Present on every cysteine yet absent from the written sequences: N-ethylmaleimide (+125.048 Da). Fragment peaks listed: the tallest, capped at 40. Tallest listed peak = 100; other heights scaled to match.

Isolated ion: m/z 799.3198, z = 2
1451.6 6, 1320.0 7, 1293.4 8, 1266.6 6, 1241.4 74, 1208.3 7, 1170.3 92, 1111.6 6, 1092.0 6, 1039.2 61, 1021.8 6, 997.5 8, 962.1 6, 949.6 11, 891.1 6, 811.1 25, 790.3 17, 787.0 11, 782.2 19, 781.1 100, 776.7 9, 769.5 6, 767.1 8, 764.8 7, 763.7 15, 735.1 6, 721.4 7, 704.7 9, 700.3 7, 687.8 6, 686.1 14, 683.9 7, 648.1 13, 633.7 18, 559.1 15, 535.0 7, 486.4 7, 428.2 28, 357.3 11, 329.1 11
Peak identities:
m/z 329.1: a4
m/z 357.3: b4
m/z 428.2: b5
m/z 559.1: b6
m/z 648.1: y5
m/z 735.1: y11²⁺
m/z 763.7: y12²⁺
m/z 787.0: b7
m/z 790.3: precursor-H2O²⁺
m/z 811.1: y6
m/z 1039.2: y7
m/z 1170.3: y8
m/z 1241.4: y9
m/z 1293.4: b10
Peptide call: AGDIAMCYCDASK (almost certain, 99%)
Modifications: only the fixed ones
Elemental formula: C66H100N16O24S3
Precursor mass error: -0.5 ppm
Cleavages seen: 8 of 12
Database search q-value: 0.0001
Observed mass: 1596.625 Da
Stretches of unproven order: D3-I4, C9-D10, A11-K13

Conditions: Enzymatic digestion was performed using trypsin. For these measurements the instrument was Orbitrap Fusion Lumos and fragmentation was done by CID. The fragment scans are low resolution (about ±0.5 m/z).